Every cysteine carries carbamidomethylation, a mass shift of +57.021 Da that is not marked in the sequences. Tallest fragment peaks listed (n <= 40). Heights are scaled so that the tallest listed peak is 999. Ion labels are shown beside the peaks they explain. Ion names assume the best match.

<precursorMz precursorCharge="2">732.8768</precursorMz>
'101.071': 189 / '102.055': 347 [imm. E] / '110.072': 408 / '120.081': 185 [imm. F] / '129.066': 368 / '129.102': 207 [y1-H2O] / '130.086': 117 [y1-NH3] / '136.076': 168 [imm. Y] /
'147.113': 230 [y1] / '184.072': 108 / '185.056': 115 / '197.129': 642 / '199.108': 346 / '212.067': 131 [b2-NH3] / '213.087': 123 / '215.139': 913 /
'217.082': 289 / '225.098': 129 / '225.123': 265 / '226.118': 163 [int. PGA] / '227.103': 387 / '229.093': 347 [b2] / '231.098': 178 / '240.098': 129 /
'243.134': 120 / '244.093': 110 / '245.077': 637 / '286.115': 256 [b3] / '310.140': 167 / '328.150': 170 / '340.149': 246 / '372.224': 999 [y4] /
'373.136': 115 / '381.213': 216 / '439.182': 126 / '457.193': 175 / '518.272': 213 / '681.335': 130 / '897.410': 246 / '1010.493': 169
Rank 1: NNGVEYVFGIPGAK
Certainty: 90%
Lower-ranked matches: none
Theoretical neutral mass: 1463.7409 Da
Error: -1.2 ppm
Cleavages seen: 4 of 13
Observed mass: 1463.739 Da

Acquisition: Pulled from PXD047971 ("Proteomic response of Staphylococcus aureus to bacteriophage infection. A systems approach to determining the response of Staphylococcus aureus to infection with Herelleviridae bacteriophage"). The origin of the sample is Staphylococcus aureus. Experimental condition: strain: SA191REV (sequence type 239); material: cells; medium: LB. Protease: trypsin. These spectra were measured on Q Exactive HF.